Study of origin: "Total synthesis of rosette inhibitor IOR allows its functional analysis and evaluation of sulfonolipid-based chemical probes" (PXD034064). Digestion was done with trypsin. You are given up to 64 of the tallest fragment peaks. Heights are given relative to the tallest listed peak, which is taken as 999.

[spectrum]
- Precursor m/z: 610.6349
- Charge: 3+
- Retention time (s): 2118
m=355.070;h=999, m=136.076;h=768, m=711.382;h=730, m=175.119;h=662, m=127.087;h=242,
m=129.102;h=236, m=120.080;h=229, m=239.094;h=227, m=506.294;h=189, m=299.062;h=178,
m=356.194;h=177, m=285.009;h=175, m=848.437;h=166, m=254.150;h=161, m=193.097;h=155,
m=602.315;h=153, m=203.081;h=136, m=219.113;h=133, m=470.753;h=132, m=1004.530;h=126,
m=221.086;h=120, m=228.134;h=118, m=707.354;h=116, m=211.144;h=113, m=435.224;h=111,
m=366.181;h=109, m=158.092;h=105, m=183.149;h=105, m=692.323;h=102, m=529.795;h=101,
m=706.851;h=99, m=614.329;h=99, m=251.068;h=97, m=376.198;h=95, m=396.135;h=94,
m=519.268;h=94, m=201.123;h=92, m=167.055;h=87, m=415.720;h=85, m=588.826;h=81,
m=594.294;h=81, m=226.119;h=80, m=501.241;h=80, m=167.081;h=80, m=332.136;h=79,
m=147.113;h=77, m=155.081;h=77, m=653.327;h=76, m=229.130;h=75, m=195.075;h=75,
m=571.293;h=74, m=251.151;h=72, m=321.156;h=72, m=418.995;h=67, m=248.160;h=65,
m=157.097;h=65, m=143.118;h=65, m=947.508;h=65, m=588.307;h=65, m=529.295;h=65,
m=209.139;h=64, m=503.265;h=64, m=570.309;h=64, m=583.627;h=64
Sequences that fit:
* QM[Oxidation]HLYHGVHPLYYR (prob. 99%)
Formula: C85H120N24O20S; Theoretical neutral mass: 1828.8831 Da; Error: -0.1 ppm; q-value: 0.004; Protein: Pyruvate kinase (PTSG_00497, F2TWM6); Location: 459-472; Precursor neutral mass: 1828.883 Da; Stretches of unproven order: Q1-Y5
Marked peaks: {"136.076": "imm. Y", "158.092": "y1-NH3", "175.119": "y1", "321.156": "y2-NH3", "356.194": "y5^2+", "396.135": "b3-NH3", "501.241": "y3", "571.293": "y9^2+", "614.329": "y4", "711.382": "y5", "848.437": "y6", "947.508": "y7", "1004.530": "y8"}